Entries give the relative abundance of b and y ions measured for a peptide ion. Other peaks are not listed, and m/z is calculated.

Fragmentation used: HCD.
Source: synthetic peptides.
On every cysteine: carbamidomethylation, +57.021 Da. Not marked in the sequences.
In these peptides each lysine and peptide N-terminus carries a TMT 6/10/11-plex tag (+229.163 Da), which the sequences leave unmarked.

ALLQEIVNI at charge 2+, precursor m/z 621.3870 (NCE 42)
132.102	4	y1
246.145	12	y2
301.207	16	b1
414.291	48	b2
527.375	58	b3
655.434	54	b4
784.477	100	b5
897.561	12	b6
996.629	1	b7

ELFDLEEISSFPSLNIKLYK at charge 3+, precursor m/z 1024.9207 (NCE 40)
359.213	43	b1
376.276	29	y1
472.297	33	b2
505.344	4	y4^2+
539.339	23	y2
561.886	5	y5^2+
618.908	5	y6^2+
619.365	21	b3
652.423	21	y3
675.450	6	y7^2+
718.966	3	y8^2+
734.392	100	b4
767.492	22	y9^2+
841.026	5	y10^2+
847.476	35	b5
976.519	50	b6
1009.681	19	y4
1105.562	68	b7
1122.765	8	y5
1218.646	17	b8
1236.808	8	y6
1305.678	6	b9
1392.710	4	b10
1436.924	4	y8
1533.977	14	y9

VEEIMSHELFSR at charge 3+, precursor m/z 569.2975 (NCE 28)
175.119	8	y1
262.151	7	y2
329.239	6	b1
394.706	88	y6^2+
409.219	25	y3
438.222	57	y7^2+
458.281	12	b2
503.742	27	y8^2+
522.303	71	y4
528.273	38	b7^2+
560.284	43	y9^2+
587.324	86	b3
592.795	77	b8^2+
624.806	4	y10^2+
649.337	31	b9^2+
651.346	100	y5
700.408	98	b4
722.871	9	b10^2+
788.405	41	y6
831.448	49	b5
875.437	61	y7
918.480	58	b6
1006.477	20	y8

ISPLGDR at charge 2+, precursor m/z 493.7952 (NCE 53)
175.119	100	y1
290.146	4	y2
343.254	46	b1
347.167	7	y3
430.286	86	b2
460.251	4	y4
527.339	1	b3
557.304	9	y5
640.423	1	b4
644.336	5	y6

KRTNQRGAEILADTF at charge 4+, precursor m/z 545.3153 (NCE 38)
166.086	38	y1
267.134	9	y2
372.268	1	b2^2+
414.931	1	b6^3+
457.618	1	b8^3+
500.632	52	b9^3+
576.021	28	b11^3+
599.700	17	b12^3+
638.042	100	b13^3+
671.725	2	b14^3+
750.444	9	b9^2+
806.986	4	b10^2+
863.528	2	b11^2+
956.560	3	b13^2+

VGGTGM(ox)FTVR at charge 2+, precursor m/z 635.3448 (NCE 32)
175.119	100	y1
274.187	21	y2
329.239	93	b1
375.235	6	y3
386.260	17	b2
443.282	11	b3
522.303	13	y4
544.329	14	b4
601.351	22	b5
726.360	4	y6
748.386	36	b6
827.408	3	y7
884.429	9	y8
895.455	15	b7
941.451	52	y9
996.502	19	b8
1095.571	20	b9

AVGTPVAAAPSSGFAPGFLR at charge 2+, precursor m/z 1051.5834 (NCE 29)
175.119	12	y1
288.203	2	y2
301.207	39	b1
400.276	41	b2
435.271	1	y3
457.297	26	b3
492.293	1	y4
558.345	96	b4
568.298	2	y11^2+
589.346	16	y5
660.383	5	y6
754.466	24	b6
772.915	2	y16^2+
807.451	2	y7
825.503	24	b7
864.473	5	y8
896.540	26	b8
951.505	4	y9
967.577	42	b9
1038.537	3	y10
1135.589	63	y11
1151.662	2	b11
1206.627	29	y12
1238.694	2	b12
1277.664	28	y13
1295.716	2	b13
1348.701	33	y14
1442.784	5	b14
1447.769	7	y15
1513.821	12	b15
1544.822	100	y16
1645.870	8	y17
1702.891	33	y18
1801.960	16	y19
1928.048	2	b19

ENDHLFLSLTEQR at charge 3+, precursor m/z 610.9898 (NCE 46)
175.119	15	y1
303.178	14	y2
359.213	8	b1
363.174	21	b4^2+
419.716	3	b5^2+
432.220	2	y3
473.256	11	b2
533.268	3	y4
588.283	100	b3
646.352	3	y5
725.342	15	b4
733.384	9	y6
846.468	6	y7
993.536	6	y8
1106.620	1	y9

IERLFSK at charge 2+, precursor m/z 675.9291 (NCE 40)
343.254	82	b1
376.276	94	y1
440.284	96	y5^2+
444.779	4	b5^2+
463.308	73	y2
472.297	72	b2
488.295	6	b6^2+
504.806	18	y6^2+
610.376	90	y3
628.398	76	b3
723.460	100	y4
741.482	12	b4
879.561	23	y5
888.550	16	b5
975.582	43	b6
1008.604	18	y6

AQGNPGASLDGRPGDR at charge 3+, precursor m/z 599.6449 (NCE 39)
175.119	28	y1
222.614	2	y4^2+
301.207	6	b1
329.175	61	y6^2+
386.688	2	y7^2+
429.266	5	b2
443.230	1	y8^2+
444.220	16	y4
486.287	4	b3
486.746	2	y9^2+
600.321	100	y5
657.343	2	y6
677.357	5	b12^2+
684.834	2	y14^2+
748.864	2	y15^2+
754.405	4	b6
811.908	14	b15^2+
825.442	3	b7
912.474	2	b8
1140.585	6	b10

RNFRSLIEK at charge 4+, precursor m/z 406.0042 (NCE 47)
193.639	22	b1^2+
250.661	26	b2^2+
268.499	38	b4^3+
297.510	12	b5^3+
324.195	9	b3^2+
376.276	100	y1
386.271	10	b1
402.246	17	b4^2+
445.762	9	b5^2+
500.314	3	b2
502.304	10	b6^2+
505.318	62	y2
618.402	9	y3
647.383	14	b3

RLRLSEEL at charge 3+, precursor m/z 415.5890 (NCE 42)
132.102	100	y1
193.639	16	b1^2+
250.181	2	b2^2+
328.232	33	b3^2+
384.774	16	b4^2+
386.271	14	b1
428.290	29	b5^2+
492.811	39	b6^2+
499.355	14	b2
557.333	4	b7^2+
746.404	4	y6

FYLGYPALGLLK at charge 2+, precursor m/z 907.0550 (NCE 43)
376.276	56	y1
377.239	100	b1
489.360	28	y2
540.302	66	b2
602.444	8	y3
653.386	28	b3
659.465	20	y4
710.407	50	b4
772.549	8	y5
843.586	3	y6
873.471	20	b5
940.639	19	y7
970.524	1	b6
1041.561	5	b7
1103.703	1	y8
1154.645	2	b8
1160.724	3	y9
1211.666	2	b9